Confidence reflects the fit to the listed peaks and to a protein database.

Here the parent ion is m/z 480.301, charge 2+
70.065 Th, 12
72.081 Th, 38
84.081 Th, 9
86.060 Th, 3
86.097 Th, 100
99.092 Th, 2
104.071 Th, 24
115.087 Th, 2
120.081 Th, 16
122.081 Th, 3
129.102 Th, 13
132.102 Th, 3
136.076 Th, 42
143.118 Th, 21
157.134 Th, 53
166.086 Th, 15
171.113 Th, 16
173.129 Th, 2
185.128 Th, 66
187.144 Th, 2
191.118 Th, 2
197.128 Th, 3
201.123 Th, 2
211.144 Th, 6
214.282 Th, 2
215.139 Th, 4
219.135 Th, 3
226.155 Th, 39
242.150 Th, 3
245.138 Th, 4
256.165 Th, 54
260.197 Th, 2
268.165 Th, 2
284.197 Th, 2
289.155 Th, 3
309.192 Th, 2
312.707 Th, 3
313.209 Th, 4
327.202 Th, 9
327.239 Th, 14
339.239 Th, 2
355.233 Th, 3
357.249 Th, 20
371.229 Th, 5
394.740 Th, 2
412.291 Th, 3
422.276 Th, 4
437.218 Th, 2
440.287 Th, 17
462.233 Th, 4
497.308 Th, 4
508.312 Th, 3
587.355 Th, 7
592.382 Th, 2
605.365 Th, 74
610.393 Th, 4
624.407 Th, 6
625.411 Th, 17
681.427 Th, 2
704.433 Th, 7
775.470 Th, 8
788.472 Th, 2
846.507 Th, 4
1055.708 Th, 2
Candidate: LAAVPKTLF (99%)
Mods: none
Calculated mass: 958.5852 Da
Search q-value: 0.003
Protein match: Nuclear pore complex protein Nup88 (NUP88, Q99567)
Species: Homo sapiens
Stretches of unproven order: K6-T7
Fragment ions: [(70.065, "imm(P)"), (72.081, "imm(V)"), (84.081, "imm(K-NH3)"), (86.097, "imm(L/I)"), (120.081, "imm(F)"), (143.118, "internal AV-CO"), (157.134, "a2+"), (166.086, "y1+"), (171.113, "internal AV"), (185.128, "b2+"), (187.144, "internal TL-CO"), (197.128, "internal VP"), (215.139, "internal TL"), (226.155, "internal PK"), (242.150, "internal AAV"), (256.165, "b3+"), (268.165, "internal AVP"), (309.192, "internal PKT-H2O"), (327.202, "internal PKT"), (327.239, "a4+"), (355.233, "b4+"), (440.287, "internal PKTL"), (508.312, "y4+"), (587.355, "y5-H2O+"), (605.365, "y5+"), (681.427, "b7+"), (704.433, "y6+"), (775.470, "y7+"), (846.507, "y8+")]

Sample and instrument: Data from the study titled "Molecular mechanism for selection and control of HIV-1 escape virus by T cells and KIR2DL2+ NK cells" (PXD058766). Species in the dataset: Homo sapiens and Human immunodeficiency virus 1. Recorded for this sample: strain: CD4.221-C*12:02; material: B lymphoblastoid cells; treatment: HIV-1 NL4-3 PolV472A infection; genotype: virus Pol V472A mutant; time: 3 days post infection; extract: HLA class I peptides (W6/32 immunoprecipitation); fraction: odd fraction pool. No digest: the peptides were measured without adding a protease. MS used: Q Exactive HF.